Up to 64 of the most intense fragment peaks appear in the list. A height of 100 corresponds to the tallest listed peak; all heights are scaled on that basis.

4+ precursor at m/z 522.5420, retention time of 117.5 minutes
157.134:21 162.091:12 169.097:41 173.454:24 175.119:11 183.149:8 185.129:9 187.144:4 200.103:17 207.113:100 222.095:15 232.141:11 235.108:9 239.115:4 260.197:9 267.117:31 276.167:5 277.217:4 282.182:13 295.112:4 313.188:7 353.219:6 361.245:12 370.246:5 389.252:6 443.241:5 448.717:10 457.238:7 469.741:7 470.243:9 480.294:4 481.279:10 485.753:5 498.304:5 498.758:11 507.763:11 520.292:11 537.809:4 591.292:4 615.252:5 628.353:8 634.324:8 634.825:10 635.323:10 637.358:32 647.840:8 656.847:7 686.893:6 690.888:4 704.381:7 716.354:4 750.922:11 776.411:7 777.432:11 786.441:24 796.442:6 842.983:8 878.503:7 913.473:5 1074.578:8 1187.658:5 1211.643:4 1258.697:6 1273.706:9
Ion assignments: 260.197: y_2+, 361.245: y_3+, 498.304: y_4+, 1273.706: y_10+, 637.358: y_10++, 686.893: y_11++, 750.922: y_12++, 786.441: y_13++, 842.983: y_14++, 878.503: y_15++, 235.108: b_2+, 480.294: y_4-H2O+, 481.279: y_4-NH3+, 628.353: y_5-NH3+, 777.432: y_13-H2O++, 796.442: b_8-H2O+, 207.113: a_2+, 282.182: int. PAI, 313.188: int. IAQ, 353.219: int. PAIA, 776.411: int. PLRDFF
Proposed sequence: SFPAIAQVPLRDFFHTIK (99%)
Modified residues: none; Theoretical neutral mass: 2086.1364 Da; Explained intensity: 43%; Bonds covered: 10 of 17; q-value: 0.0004; Order not shown by the fragments: S1-F2, P9-F14, I17-K18

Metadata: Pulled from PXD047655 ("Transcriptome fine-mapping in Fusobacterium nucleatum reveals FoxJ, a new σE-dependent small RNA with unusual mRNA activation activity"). The biological source of the sample is Fusobacterium nucleatum subsp. nucleatum ATCC 23726. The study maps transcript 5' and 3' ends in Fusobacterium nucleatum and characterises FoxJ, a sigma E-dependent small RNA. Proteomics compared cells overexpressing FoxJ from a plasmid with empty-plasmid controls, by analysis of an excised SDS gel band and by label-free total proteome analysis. Sample conditions: strain: ATCC 23726; material: cells; genome: NZ_CP028109.1. Protein digestion was performed with trypsin. The instrument in this experiment was Orbitrap Fusion; ions were fragmented by HCD.